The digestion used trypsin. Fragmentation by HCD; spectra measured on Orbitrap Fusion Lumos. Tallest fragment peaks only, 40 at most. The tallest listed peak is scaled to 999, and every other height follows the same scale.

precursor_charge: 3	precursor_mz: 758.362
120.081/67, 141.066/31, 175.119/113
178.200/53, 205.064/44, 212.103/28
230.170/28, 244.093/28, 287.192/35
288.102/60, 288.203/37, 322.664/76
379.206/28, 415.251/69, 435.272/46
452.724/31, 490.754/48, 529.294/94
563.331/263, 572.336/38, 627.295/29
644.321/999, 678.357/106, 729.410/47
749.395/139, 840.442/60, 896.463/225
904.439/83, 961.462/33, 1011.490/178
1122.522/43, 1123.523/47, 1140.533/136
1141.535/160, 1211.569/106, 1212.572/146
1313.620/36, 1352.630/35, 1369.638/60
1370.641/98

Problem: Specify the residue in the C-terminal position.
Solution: Residue: arginine (R).

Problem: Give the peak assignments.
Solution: y1 at 175.119, y2 at 288.203, y3 at 435.272, y4 at 563.331, y5 at 678.357, y6 at 749.395, y7 at 896.463, y8 at 1011.490, y9 at 1140.533, y10 at 1211.569, y12 at 1369.638, b1 at 287.192, b2 at 415.251, b3 at 529.294, b4 at 644.321, b6 at 904.439, b7 at 961.462, y9-H2O at 1122.522, b4-NH3 at 627.295, b6-CH4SO at 840.442, b11-CH4SO at 1313.620, int M(ox)G at 205.064, int DQ at 244.093, Imm-F at 120.081, tag ion at 230.170, y9-H2O M+1 at 1123.523, y9 M+1 at 1141.535, y10 M+1 at 1212.572, y12 M+1 at 1370.641

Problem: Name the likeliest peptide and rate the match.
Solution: (tmt)-GQNDLM(ox)GTAEDFADQFLR - very strong

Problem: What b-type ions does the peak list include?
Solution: b1, b2, b3, b4, b6 and b7.

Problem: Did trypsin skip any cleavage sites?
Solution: Zero missed sites.

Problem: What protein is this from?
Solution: Surfeit locus protein 4 (Surf4, Q64310), residues 2 to 19.